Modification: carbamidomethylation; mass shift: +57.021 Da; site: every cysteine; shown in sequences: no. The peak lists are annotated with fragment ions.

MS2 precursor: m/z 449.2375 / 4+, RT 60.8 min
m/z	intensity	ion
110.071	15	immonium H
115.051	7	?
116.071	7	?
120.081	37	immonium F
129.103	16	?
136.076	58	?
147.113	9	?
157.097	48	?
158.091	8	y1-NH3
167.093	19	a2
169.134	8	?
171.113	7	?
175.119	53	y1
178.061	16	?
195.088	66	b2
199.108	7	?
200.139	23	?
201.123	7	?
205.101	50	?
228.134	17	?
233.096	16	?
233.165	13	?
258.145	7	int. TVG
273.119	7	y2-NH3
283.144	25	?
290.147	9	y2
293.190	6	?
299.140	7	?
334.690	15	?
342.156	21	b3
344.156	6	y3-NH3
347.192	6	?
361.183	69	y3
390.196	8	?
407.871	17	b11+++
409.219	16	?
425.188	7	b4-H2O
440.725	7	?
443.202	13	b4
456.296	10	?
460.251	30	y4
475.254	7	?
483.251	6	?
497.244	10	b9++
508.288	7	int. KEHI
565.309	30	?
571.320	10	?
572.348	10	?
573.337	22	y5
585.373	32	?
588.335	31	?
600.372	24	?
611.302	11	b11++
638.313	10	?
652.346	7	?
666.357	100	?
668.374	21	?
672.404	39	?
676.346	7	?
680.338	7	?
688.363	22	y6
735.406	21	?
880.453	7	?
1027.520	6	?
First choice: GHFTVGKEHIDLVADR
Probability: 0.99
Lower-ranked matches: none
Precursor mass error: -0.6 ppm
Share of listed intensity explained: 37%
Bonds covered: 10 of 15
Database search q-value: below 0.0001
Observed mass: 1792.921 Da

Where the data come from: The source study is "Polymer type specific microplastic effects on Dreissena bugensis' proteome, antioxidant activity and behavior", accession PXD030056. Species sampled: Dreissena rostriformis bugensis. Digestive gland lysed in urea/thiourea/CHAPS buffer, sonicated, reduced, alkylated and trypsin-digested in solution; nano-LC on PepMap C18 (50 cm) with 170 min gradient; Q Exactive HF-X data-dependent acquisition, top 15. Conditions of this sample: material: digestive gland. Digest: trypsin. Run on Q Exactive HF-X.